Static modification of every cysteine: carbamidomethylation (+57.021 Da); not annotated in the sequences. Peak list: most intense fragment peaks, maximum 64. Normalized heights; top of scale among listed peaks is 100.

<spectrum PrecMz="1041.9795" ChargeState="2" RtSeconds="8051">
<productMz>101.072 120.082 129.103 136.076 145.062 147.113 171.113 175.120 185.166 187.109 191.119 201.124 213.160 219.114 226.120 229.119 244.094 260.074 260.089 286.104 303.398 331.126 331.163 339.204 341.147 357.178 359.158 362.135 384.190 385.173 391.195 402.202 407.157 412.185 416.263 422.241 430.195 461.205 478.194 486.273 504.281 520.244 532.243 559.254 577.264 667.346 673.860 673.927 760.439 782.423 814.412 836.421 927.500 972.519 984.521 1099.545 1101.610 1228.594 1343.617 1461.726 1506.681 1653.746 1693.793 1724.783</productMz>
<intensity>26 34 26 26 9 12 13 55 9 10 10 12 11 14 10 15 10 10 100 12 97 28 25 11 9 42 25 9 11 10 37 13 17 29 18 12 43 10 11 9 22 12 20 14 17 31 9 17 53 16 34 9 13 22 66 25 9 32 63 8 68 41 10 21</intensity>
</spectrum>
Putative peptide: SGDVAFYDEDGLFYITDR
P(correct): 0.90
Mods: none; Molecular formula: C94H131N21O33; Calculated monoisotopic mass: 2081.9218 Da; Error: +10.9 ppm; Matched intensity: 59%; Source protein: Luciferin 4-monooxygenase (pdgy, Q9VXZ8); Species: Drosophila melanogaster
Fragment assignments: 120.08 (imm F); 136.08 (imm Y); 145.06 (b(2)); 171.11 (internal-VA); 175.12 (y(1)); 191.12 (internal-AF-CO); 219.11 (internal-AF); 260.09 (b(3)); 331.16 (a(4)); 341.15 (b(4)-H2O); 359.16 (b(4)); 391.20 (y(3)); 402.20 (a(5)); 412.19 (b(5)-H2O); 430.20 (b(5)); 486.27 (y(4)-H2O); 504.28 (y(4)); 559.25 (b(6)-H2O); 577.26 (b(6)); 667.35 (y(5)); 814.41 (y(6)); 927.50 (y(7)); 984.52 (y(8)); 1099.55 (y(9)); 1228.59 (y(10)); 1343.62 (y(11)); 1506.68 (y(12)); 1653.75 (y(13)); 1724.78 (y(14))

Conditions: Sample from Drosophila melanogaster. The digest was prepared with trypsin. The peptide ions were fragmented by HCD.